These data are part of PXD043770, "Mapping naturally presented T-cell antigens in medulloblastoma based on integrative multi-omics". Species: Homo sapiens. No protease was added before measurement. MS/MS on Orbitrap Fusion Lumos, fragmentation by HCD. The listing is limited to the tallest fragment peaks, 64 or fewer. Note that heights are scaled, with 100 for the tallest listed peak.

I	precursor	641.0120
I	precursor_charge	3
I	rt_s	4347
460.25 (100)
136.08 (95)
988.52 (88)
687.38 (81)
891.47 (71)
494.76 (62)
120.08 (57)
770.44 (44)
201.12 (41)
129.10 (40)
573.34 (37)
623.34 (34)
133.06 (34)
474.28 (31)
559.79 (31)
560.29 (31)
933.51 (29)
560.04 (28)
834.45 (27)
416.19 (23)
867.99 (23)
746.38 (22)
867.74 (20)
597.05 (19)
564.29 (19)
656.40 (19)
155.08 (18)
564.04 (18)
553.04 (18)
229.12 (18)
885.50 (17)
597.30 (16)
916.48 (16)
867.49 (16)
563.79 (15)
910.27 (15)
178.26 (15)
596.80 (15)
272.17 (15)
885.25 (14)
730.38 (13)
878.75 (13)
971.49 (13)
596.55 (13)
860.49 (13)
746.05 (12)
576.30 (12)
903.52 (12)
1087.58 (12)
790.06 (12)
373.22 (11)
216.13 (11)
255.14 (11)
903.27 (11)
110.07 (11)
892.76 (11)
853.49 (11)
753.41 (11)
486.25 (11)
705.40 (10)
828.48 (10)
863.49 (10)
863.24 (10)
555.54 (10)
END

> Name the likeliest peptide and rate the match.
DLSKLVNYPGFNISTPR
Certainty: 99%

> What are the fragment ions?
120.08: Imm-F
136.08: Imm-Y
155.08: internal PG
201.12: a2
216.13: internal SK
229.12: b2
255.14: y2-NH3
272.17: y2
373.22: y3
416.19: internal PGFN
460.25: y4
486.25: y9-NH3^2
494.76: y9^2
573.34: y5
576.30: y10^2
656.40: b6
687.38: y6
730.38: y13-H2O^2
753.41: b7-NH3
770.44: b7
834.45: y7
891.47: y8
916.48: b8-NH3
933.51: b8
971.49: y9-NH3
988.52: y9
1087.58: b10